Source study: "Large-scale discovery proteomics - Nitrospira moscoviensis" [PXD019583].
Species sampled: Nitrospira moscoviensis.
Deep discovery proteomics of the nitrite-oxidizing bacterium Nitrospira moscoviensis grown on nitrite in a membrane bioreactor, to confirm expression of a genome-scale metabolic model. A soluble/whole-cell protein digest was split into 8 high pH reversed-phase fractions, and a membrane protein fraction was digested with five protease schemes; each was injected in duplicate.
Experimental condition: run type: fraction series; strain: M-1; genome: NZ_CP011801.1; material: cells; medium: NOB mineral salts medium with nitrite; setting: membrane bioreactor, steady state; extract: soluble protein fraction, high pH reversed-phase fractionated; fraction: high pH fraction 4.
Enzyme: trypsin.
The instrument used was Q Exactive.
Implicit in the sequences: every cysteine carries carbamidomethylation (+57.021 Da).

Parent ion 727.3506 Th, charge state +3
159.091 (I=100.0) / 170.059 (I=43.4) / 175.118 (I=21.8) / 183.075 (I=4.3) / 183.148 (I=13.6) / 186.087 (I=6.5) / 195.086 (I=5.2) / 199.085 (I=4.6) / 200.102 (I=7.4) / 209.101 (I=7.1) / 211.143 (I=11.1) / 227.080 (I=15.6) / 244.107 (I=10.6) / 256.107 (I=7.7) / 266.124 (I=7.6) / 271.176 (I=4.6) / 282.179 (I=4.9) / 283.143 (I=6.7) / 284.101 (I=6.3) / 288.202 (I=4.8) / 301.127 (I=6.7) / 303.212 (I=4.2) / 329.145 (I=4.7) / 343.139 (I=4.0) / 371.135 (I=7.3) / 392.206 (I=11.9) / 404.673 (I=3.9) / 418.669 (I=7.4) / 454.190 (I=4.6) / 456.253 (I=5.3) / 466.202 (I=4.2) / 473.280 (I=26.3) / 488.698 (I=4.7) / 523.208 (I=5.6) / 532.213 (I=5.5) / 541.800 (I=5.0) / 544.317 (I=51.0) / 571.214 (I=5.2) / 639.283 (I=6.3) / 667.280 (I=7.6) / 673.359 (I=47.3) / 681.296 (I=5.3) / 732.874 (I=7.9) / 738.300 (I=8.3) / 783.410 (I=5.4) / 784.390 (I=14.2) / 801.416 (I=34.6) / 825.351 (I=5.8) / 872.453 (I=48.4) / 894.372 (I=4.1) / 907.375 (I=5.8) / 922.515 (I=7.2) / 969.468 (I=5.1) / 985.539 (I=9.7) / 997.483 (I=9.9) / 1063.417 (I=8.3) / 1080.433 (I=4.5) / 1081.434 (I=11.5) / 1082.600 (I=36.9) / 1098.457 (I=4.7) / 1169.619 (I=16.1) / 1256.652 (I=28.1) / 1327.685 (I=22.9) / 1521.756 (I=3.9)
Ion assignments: 175.118: y1+, 288.202: y2+, 473.280: y4+, 544.317: y5+, 673.359: y6+, 801.416: y7+, 872.453: y8+, 985.539: y9+, 541.800: y10++, 1169.619: y11+, 1256.652: y12+, 1327.685: y13+, 732.874: y14++, 1521.756: y15+, 997.483: y21++, 244.107: b2+, 301.127: b3+, 1098.457: b12+, 271.176: y2-NH3+, 456.253: y4-NH3+, 783.410: y7-H2O+, 784.390: y7-NH3+, 392.206: y7-H2O++, 1080.433: b12-H2O+, 183.148: int PL-CO, 186.087: int GQ, 195.086: int GH, 200.102: int AQ, 209.101: int HA, 211.143: int PL, 266.124: int AGH, 282.179: int PLA, 329.145: int AQE, 159.091: imm W
Assignment: WGGSAEAGHASSPLAQEAGQLR (prob. 0.99)
Mods: none
Formula: C92H142N30O32
Theoretical neutral mass: 2179.0406 Da
Precursor error: -4.9 ppm
Intensity explained: 69%
Backbone bonds with an ion: 17 of 21
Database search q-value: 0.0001
Protein's organism: Nitrospira moscoviensis
Precursor neutral mass: 2179.030 Da